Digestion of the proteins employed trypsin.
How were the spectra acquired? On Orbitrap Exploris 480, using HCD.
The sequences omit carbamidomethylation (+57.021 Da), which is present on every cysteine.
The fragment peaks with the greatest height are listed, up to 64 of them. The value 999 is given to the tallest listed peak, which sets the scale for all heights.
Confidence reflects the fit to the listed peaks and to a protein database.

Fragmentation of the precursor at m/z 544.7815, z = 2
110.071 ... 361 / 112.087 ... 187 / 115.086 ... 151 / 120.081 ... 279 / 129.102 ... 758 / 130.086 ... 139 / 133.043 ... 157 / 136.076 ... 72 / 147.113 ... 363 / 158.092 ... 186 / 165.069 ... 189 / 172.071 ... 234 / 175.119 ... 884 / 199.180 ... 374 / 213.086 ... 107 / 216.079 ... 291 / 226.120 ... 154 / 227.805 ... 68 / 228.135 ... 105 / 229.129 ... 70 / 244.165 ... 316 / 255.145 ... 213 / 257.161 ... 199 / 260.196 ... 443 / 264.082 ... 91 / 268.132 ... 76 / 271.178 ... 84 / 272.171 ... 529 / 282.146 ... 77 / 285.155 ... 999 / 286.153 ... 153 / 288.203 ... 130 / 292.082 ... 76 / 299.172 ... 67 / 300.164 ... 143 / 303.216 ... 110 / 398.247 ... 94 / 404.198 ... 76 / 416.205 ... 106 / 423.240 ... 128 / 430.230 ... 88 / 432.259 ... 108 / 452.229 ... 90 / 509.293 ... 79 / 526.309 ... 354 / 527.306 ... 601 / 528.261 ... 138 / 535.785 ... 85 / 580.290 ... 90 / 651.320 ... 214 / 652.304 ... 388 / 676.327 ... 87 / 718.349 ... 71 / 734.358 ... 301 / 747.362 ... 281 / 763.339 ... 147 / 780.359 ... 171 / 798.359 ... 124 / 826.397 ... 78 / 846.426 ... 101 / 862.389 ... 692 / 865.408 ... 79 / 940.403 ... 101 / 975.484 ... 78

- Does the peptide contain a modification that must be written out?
  None to report.

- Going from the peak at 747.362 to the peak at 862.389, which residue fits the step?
  The difference is 115.027, which corresponds to aspartate (D), residue mass 115.027.

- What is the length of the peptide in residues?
  Peptide length = 9 residues.

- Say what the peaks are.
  [(175.119, "y1"), (303.216, "y2"), (432.259, "y3"), (676.327, "y5"), (747.362, "y6"), (862.389, "y7"), (975.484, "y8"), (158.092, "y1-NH3"), (199.180, "a2"), (535.785, "p-H2O++"), (112.087, "imm. R-NH3")]

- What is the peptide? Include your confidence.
  LIDAEDEKR
Probability correct: 99%
Other contenders: -

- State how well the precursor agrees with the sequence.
  The error is -2.3 ppm, given a calculated m/z of 544.7828.